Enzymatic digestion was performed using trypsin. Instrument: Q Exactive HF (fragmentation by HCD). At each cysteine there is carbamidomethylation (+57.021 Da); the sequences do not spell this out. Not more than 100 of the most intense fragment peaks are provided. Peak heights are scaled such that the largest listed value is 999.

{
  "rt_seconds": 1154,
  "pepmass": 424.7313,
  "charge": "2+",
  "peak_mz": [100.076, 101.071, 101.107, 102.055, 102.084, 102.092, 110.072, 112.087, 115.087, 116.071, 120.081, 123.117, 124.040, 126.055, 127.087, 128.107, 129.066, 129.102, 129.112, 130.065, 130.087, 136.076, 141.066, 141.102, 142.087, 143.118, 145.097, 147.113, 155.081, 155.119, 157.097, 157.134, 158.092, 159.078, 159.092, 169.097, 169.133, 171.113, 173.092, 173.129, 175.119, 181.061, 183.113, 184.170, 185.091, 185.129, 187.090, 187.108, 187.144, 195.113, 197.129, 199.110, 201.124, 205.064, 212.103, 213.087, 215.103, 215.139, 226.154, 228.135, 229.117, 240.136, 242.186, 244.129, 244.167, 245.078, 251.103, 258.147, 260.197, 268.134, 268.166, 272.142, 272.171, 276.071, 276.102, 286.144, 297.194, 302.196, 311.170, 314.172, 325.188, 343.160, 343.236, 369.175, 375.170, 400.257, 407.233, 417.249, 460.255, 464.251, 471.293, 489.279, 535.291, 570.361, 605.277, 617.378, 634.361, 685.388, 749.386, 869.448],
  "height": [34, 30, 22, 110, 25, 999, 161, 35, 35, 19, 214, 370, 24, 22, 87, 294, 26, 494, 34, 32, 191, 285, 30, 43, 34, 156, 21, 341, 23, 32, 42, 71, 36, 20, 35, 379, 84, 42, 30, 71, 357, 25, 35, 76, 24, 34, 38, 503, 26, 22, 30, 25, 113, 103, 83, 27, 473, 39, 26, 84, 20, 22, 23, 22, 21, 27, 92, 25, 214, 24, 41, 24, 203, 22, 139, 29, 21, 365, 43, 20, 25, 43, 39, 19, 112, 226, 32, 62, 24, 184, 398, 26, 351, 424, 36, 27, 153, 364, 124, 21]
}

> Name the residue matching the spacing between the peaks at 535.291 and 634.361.
The two peaks differ by 99.070; this matches valine (V), residue mass 99.068.

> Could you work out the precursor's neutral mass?
With 1.00728 as the proton mass, (m/z − 1.00728) × 2 = 847.448 Da.

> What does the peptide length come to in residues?
Length: 8 residues.

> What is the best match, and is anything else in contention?
1. VDVAGM[+15.9949]IK - 99%

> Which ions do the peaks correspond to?
Imm-K at 101.107 | y1-H2O at 129.102 | y1-NH3 at 130.087 | y1 at 147.113 | a2 at 187.108 | b2 at 215.103 | internal VAG at 228.135 | y2-H2O at 242.186 | y2 at 260.197 | internal AGM[+15.9949] at 276.102 | b3 at 314.172 | internal DVAG at 343.160 | y3-CH4SO at 343.236 | internal VAGM[+15.9949] at 375.170 | y4-CH4SO at 400.257 | y3 at 407.233 | y4 at 464.251 | y5-CH4SO at 471.293 | y5 at 535.291 | y6-CH4SO at 570.361 | y6 at 634.361 | y7-CH4SO at 685.388 | y7 at 749.386

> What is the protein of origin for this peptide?
Pyruvate kinase (PK1, Q2TSX0), residues 296 to 303 (shared; other genes: 2).